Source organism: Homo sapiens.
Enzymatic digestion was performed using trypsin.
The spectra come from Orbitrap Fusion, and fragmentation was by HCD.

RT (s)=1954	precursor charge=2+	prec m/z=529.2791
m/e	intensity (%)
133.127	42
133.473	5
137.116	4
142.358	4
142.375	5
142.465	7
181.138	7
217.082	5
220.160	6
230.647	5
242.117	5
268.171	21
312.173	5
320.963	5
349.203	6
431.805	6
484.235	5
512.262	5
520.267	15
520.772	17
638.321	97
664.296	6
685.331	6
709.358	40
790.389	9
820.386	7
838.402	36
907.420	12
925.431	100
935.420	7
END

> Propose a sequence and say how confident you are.
1. K[+4.0251]SEAPSGESR[+6.0201] | confident

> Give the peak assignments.
* 181.138 = y1
* 217.082 = SE internal
* 220.160 = b2
* 268.171 = y2
* 349.203 = b3
* 520.772 = parent-NH3²⁺
* 638.321 = y6
* 709.358 = y7
* 790.389 = b8
* 820.386 = y8-H2O
* 838.402 = y8
* 907.420 = y9-H2O
* 925.431 = y9

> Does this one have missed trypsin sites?
No.

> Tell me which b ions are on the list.
b2, b3 and b8.

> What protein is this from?
Eukaryotic translation initiation factor 3 subunit C-like protein (EIF3CL, B5ME19), residues 200 to 209; it is shared, with other genes numbering 1.